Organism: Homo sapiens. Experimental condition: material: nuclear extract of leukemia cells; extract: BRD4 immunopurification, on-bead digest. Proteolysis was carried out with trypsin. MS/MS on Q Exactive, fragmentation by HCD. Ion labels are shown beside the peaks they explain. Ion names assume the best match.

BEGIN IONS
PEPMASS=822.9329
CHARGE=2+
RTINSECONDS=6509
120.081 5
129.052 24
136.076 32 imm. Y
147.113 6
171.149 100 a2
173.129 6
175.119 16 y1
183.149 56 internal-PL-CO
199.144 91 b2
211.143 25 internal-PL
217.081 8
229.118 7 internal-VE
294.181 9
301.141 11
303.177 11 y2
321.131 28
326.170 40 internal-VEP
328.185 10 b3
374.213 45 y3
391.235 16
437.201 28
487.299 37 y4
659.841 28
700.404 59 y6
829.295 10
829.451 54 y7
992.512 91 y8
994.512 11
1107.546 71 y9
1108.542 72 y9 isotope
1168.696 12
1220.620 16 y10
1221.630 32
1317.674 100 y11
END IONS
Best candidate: VVEPLDYENVIAQR - 99%
Chemical formula: C73H117N19O24
Calculated mass: 1643.8519 Da
Bond coverage: 11 of 13
Source protein: Dedicator of cytokinesis protein 11 (DOCK11, Q5JSL3)
Location: 39-52
Order not shown by the fragments: N9-V10